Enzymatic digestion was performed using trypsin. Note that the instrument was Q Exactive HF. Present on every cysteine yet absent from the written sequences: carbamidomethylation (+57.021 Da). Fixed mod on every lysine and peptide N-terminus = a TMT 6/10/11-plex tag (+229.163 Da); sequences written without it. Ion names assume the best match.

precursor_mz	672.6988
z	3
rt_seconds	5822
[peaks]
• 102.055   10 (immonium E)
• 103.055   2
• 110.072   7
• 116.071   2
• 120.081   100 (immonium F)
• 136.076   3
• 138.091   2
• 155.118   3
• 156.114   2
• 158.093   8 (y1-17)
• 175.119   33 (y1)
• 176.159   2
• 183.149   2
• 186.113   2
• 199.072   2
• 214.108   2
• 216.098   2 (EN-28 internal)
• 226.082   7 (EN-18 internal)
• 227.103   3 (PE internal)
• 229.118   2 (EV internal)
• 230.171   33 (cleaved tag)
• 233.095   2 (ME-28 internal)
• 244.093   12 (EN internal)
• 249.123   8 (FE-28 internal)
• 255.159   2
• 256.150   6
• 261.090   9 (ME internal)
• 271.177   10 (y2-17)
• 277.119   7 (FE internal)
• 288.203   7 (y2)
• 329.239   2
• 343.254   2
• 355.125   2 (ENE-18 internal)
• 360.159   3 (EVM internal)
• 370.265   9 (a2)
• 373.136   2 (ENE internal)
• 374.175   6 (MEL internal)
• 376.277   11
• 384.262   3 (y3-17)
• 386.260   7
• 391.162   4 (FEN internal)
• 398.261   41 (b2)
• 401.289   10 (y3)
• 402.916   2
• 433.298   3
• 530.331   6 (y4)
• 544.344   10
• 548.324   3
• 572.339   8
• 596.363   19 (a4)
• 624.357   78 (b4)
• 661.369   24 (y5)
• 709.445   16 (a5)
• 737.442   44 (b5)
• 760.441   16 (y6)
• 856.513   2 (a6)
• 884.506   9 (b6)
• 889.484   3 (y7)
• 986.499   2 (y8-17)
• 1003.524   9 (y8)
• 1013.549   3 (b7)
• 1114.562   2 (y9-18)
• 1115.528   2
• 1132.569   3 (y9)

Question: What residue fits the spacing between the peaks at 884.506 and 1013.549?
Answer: Delta = 129.043; match: glutamate (E) (residue mass 129.043).

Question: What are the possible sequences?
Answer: PAPEIFENEVMELLR
How sure: 99%

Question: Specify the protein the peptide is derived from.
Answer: Succinate dehydrogenase assembly factor 2, mitochondrial (Sdhaf2, Q8C6I2), residues 125 to 139.

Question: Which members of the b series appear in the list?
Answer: b2, b4, b5, b6 and b7.